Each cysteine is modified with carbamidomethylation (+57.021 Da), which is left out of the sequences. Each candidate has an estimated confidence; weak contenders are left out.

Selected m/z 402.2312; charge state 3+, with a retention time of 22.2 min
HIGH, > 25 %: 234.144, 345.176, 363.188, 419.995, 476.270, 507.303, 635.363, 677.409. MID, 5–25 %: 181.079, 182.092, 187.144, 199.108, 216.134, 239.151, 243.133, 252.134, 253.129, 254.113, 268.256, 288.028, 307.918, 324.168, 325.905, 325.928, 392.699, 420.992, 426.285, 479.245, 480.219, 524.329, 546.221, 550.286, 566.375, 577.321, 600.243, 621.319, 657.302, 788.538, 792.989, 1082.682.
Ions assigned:
- 234.14: y2 +SK
- 363.19: y3 +E
- 476.27: y4 +L
- 577.32: y5 +T
- 216.13: y2-H2O
- 345.18: y3-H2O
Match: KKLEETLESK
Confidence: fairly high
Molecular formula: C52H93N13O19 | Theoretical neutral mass: 1203.6711 Da | Precursor mass error: +0.6 ppm | Bonds covered: 4 of 9 | Source protein: Protein CASP (CTHT_0067910, G0SGX5) | Location: 172-181

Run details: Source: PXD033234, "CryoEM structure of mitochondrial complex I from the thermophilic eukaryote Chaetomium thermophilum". The biological material was derived from Thermochaetoides thermophila. Conditions of this sample: material: purified mitochondrial complex I. Proteolysis: trypsin. Fragmentation by HCD; spectra measured on Orbitrap Fusion Lumos.